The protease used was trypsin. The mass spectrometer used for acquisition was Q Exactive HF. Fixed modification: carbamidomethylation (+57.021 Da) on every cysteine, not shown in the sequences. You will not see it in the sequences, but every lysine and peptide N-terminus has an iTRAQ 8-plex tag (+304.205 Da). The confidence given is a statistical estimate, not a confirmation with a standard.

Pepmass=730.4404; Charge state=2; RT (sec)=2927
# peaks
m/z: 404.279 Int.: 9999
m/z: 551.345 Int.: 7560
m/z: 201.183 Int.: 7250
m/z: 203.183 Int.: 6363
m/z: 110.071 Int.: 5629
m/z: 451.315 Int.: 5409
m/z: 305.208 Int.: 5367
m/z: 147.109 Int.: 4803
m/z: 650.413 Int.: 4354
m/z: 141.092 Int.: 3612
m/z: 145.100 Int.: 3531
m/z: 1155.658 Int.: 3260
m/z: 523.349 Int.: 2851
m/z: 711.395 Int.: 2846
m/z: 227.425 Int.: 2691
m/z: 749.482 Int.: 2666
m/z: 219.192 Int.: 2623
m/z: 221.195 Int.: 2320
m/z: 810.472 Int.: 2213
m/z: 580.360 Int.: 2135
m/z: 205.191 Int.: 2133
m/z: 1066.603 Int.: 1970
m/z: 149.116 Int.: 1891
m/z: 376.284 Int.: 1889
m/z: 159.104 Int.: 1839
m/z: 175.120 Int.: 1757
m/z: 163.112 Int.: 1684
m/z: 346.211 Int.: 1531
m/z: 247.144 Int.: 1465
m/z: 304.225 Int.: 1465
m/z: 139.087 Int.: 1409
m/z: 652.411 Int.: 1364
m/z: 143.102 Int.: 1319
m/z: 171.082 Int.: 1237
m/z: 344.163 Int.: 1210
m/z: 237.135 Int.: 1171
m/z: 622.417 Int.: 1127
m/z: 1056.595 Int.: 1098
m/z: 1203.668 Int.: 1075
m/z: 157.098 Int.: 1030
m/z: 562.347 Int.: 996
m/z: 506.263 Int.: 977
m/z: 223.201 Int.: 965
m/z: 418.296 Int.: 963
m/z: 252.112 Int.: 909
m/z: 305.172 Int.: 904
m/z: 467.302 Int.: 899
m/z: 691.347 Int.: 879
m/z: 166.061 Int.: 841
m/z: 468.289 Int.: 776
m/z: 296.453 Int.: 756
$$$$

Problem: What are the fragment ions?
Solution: {"y1": 451.315, "y2": 580.360, "y3": 711.395, "y4": 810.472, "y6": 1056.595, "b1": 404.279, "b2": 551.345, "b3": 650.413, "b4": 749.482, "y2-H2O": 562.347, "a1": 376.284, "a2": 523.349, "a3": 622.417, "FVV internal": 346.211, "whole tag": 305.208}

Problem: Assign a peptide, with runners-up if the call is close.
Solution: {"VFVVMEK": 0.99}

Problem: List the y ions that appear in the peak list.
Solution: y1, y2, y3, y4 and y6.